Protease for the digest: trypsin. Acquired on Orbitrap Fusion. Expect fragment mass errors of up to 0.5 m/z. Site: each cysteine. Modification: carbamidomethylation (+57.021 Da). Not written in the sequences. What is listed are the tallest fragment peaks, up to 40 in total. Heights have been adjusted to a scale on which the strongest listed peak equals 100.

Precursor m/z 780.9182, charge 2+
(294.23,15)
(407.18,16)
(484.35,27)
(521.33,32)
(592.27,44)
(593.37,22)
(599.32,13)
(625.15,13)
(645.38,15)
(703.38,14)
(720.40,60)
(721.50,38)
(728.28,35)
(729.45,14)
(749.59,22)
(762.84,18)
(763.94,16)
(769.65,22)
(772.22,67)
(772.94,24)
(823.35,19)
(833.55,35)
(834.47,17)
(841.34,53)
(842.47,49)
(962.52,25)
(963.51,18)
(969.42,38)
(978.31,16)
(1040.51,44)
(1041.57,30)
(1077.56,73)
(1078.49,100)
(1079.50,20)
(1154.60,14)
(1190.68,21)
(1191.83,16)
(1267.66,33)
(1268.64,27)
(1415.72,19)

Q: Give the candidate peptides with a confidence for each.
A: AADLLDEIQANLFK
Estimated probability: 99%

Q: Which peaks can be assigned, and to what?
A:
y9 1077.56
precursor-18(2+) 772.22
y6 720.40
b8 841.34
b10 1040.51
y5 592.27
b9 969.42
b7 728.28
y7 833.55
b12 1267.66
y4 521.33
b10 isotope 1041.57
b5 484.35
b12 isotope 1268.64
y8 962.52
y5 isotope 593.37
y10 1190.68
b8-18 823.35
y8 isotope 963.51
y7 isotope 834.47
y10 isotope 1191.83
y3 407.18
y2 294.23
b7 isotope 729.45
b11 1154.60
y6-17 703.38
b6 599.32

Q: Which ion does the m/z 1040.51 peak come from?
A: At m/z 1040.51: b10, corresponding to the first 10 residues (AADLLDEIQA), charge 1+.